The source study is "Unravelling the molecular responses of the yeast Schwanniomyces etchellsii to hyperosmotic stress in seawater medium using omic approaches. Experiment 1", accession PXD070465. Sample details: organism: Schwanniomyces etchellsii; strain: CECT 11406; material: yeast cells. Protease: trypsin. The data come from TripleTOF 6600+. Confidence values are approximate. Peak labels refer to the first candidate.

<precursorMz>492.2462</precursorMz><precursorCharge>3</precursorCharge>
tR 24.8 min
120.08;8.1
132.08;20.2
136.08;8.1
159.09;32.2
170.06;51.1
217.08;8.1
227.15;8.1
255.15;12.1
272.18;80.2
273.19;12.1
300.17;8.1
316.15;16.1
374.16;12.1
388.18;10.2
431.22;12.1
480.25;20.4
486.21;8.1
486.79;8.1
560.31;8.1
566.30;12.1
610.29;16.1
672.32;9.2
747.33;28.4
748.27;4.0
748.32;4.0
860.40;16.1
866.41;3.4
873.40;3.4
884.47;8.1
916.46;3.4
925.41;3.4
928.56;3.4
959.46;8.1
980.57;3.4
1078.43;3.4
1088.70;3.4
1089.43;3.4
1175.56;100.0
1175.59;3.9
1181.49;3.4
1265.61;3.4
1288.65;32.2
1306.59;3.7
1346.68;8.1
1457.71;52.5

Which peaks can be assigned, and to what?
120.08 immonium F, 159.09 immonium W, 272.18 a2, 300.17 b2, 316.15 internal-SEV, 374.16 y5(2+), 480.25 y7(2+), 610.29 y4, 747.33 y5, 860.40 y6, 1175.56 y9, 1288.65 y10

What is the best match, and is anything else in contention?
  WISEVLHFC(+57.02)QR - 99%